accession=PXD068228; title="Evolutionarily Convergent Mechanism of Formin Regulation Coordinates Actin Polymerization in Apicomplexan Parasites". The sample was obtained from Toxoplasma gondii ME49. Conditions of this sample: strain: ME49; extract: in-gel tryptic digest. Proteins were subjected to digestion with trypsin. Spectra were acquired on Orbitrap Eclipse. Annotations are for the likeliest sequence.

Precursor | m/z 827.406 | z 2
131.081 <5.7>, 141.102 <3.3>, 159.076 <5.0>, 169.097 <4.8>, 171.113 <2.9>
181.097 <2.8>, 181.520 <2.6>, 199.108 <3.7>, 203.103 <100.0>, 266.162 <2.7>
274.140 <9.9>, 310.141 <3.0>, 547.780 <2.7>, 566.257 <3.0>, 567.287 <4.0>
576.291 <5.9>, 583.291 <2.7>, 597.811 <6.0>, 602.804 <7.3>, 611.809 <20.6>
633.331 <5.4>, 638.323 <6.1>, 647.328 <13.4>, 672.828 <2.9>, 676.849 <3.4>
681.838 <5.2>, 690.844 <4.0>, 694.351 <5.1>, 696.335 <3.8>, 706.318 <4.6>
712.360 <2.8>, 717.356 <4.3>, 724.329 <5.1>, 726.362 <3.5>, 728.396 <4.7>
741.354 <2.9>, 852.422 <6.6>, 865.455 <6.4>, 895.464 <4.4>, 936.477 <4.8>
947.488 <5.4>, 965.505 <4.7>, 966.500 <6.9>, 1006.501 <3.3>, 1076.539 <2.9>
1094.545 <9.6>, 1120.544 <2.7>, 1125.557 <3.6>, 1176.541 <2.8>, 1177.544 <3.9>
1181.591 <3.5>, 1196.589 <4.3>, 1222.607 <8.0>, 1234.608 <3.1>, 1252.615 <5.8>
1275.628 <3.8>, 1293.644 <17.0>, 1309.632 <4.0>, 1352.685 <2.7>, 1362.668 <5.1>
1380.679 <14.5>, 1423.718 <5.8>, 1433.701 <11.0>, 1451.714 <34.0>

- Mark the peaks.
  y2 +PS = 203.103, y3 +A = 274.140, b2 +GT = 159.076, b7 = 724.329, b8 +K = 852.422, b9 +L = 965.505, b10 +E = 1094.545, b10²⁺ = 547.780, b11 +S = 1181.591, b12 +A = 1252.615, b13 +G = 1309.632, b14 +A = 1380.679, b14²⁺ = 690.844, b15 +A = 1451.714, b15²⁺ = 726.362, y12-NH3²⁺ = 576.291, b7-H2O = 706.318, b9-H2O = 947.488, b10-H2O = 1076.539, b12-H2O = 1234.608, b14-H2O = 1362.668, b14-H2O²⁺ = 681.838, b15-H2O = 1433.701, b15-H2O²⁺ = 717.356, a2 = 131.081, a7 = 696.335, a14 = 1352.685, a15 = 1423.718, int. AP-CO = 141.102, int. AP = 169.097, int. TP-CO = 171.113, int. TP-H2O = 181.097, int. TP = 199.108, int. HK = 266.162, int. PTETH = 566.257, int. PTETHK = 694.351

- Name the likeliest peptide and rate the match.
  1. GTPTETHKLESAGAAPS	firm, 99%

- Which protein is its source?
  Calcium-dependent protein kinase 1 (CDPK2A, S8F5F3), residues 770 to 786.

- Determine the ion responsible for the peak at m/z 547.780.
  The annotation at m/z 547.780 is b10²⁺, which stands for the first 10 residues (GTPTETHKLE), charge 2+.